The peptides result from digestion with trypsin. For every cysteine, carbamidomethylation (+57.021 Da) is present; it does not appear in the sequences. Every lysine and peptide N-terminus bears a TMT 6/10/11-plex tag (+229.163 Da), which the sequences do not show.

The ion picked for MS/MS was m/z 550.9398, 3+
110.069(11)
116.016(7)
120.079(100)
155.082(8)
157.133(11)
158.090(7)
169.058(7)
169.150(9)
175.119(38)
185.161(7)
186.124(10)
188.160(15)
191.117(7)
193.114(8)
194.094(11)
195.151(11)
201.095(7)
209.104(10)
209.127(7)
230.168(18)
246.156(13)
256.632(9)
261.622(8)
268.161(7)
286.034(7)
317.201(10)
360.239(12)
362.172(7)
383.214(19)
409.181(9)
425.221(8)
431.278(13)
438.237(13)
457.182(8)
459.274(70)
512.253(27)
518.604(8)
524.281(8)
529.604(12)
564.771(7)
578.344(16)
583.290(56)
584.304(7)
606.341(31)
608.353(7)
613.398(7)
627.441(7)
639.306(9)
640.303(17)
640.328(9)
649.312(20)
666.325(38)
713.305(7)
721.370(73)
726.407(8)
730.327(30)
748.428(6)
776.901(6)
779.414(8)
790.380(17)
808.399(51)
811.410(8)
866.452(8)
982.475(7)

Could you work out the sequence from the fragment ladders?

The precursor m/z of 550.9398 at charge 3+ translates to a neutral mass of 1649.798 Da.

y series | from C-terminus | start H2O + H+ (19.018):
y1 175.119: +156.101 = R
y2 246.156: +71.037 = A
y3 383.214: +137.058 = H
y4 512.253: +129.039 = E
y5 583.290: +71.037 = A
y6 730.327: +147.037 = M(+15.99)
Delta (MH+ - last y): 920.48 = unidentified residues

b series | from N-terminus | start H+ (1.007):
b1 317.201: +316.194 = S with the terminal +229.16
b3 459.274: +142.073 = a mass that would fit A + A
b4 606.341: +147.067 = F
b5 721.370: +115.029 = D
b6 808.399: +87.029 = S

Given the precursor mass, the b ion at 808.399 and the y ion at 730.327 break bonds that are 113.09 apart: L/I

So far the sequence reads S<142.073>FDSLM[Oxidation]AEHAR, with masses in place of the unread parts. Any L could be I.

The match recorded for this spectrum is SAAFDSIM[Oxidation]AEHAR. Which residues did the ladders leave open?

142.073: AA, 142.074 by calculation
Total: 1649.803 Da calculated, 1649.798 Da from the precursor.

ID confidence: 99%
Explained peaks:
175.119 → y(1)
246.156 → y(2)
383.214 → y(3)
512.253 → y(4)
256.632 → y(4)^2
583.290 → y(5)
730.327 → y(6)
317.201 → b(1)
459.274 → b(3)
606.341 → b(4)
721.370 → b(5)
808.399 → b(6)
158.090 → y(1)-NH3
666.325 → y(6)-CH4SO
713.305 → y(6)-NH3
779.414 → y(7)-CH4SO
360.239 → a(2)
431.278 → a(3)
578.344 → a(4)
529.604 → precursor-CH4SO^3
209.104 → internal HA
409.181 → internal AEHA
110.069 → imm. H
120.079 → imm. F
230.168 → cleaved tag